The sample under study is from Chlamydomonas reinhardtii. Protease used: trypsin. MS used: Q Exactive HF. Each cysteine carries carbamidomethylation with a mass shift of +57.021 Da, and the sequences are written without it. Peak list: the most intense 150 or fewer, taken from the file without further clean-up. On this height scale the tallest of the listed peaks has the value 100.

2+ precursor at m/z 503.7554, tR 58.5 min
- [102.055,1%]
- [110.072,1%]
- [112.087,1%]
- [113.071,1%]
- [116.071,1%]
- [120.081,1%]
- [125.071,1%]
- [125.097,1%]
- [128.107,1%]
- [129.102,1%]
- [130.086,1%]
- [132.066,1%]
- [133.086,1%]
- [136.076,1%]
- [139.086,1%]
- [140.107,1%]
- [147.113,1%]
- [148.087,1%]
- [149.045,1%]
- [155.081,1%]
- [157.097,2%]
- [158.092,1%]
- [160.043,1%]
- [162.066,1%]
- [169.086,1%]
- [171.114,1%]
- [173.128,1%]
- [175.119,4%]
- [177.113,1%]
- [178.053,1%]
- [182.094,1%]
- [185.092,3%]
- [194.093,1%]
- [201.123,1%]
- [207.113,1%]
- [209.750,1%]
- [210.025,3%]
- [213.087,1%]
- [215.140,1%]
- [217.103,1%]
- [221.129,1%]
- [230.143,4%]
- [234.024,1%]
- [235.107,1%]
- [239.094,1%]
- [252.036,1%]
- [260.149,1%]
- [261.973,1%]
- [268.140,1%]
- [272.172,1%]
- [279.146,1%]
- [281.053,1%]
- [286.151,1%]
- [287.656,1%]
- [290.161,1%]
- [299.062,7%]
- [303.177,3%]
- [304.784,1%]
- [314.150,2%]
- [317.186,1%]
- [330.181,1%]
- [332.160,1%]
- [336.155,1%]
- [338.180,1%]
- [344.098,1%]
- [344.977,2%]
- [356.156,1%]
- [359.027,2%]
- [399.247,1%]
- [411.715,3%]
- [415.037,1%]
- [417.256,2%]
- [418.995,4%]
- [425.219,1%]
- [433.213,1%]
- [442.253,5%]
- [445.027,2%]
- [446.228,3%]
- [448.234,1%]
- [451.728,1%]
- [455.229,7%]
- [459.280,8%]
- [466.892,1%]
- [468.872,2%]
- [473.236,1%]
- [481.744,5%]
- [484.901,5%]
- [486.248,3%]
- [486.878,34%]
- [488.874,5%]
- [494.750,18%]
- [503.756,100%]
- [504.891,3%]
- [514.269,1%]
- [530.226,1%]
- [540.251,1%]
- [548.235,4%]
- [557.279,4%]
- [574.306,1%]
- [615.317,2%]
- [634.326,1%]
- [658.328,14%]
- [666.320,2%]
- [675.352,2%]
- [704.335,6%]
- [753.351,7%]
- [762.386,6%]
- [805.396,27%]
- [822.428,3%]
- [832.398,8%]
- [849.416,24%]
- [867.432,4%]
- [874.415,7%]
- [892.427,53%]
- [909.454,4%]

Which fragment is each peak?
175.119	y1 +R
303.177	y2 +Q
459.280	y3 +R
574.306	y4 +D
287.656	y4++
675.352	y5 +T
338.180	y5++
822.428	y6 +F
411.715	y6++
909.454	y7 +S
455.229	y7++
185.092	b2 +PS
332.160	b3 +F
433.213	b4 +T
548.235	b5 +D
704.335	b6 +R
832.398	b7 +Q
158.092	y1-NH3
286.151	y2-NH3
442.253	y3-NH3
557.279	y4-NH3
279.146	y4-NH3++
658.328	y5-NH3
805.396	y6-NH3
892.427	y7-NH3
446.228	y7-H2O++
314.150	b3-H2O
530.226	b5-H2O
157.097	a2
494.750	parent-H2O++
503.756	parent++
207.113	internal-SF-CO
235.107	internal-SF
336.155	internal-SFT
112.087	imm(R-NH3)
120.081	imm(F)

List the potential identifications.
PSFTDRQR
Chance of being right: 0.99

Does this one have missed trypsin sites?
1, on the C-terminal side of R6.

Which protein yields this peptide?
Alpha-1,3/1,6-mannosyltransferase ALG2 (CHLRE_02g095147v5, A0A2K3E1V4), residues 326 to 333.

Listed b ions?
b2, b3, b4, b5, b6 and b7.